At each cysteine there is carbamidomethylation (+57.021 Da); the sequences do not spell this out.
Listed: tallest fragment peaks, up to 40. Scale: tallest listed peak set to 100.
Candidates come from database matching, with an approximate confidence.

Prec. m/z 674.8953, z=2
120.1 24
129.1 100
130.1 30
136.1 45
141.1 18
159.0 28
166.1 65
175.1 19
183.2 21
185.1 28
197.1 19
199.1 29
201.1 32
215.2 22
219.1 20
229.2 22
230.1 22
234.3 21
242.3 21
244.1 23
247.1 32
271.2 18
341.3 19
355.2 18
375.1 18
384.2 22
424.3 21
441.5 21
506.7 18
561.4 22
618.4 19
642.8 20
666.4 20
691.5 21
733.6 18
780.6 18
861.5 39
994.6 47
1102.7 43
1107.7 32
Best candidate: IKITLLQDNYK
Posterior probability: 99%
Elemental formula: C62H105N15O18; Calculated monoisotopic mass: 1347.7762 Da; Intensity explained: 30%; Bonds covered: 5 of 10; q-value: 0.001; From protein: Probable protease SohB (sohB, P57370); Neutral mass: 1347.776 Da; Order not shown by the fragments: T4-L5, L6-D8, N9-K11
Peak annotations: 424.3 [y3], 780.6 [y6], 994.6 [y8], 1107.7 [y9], 618.4 [y10^2], 242.3 [b2], 355.2 [b3], 129.1 [y1-18], 136.1 [imm(Y)]

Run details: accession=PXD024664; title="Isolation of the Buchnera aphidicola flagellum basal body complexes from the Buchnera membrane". Sample: Buchnera aphidicola str. APS (Acyrthosiphon pisum). The sample was digested using trypsin. The instrument in this experiment was Orbitrap Fusion. Fragment tolerance: 0.5 m/z.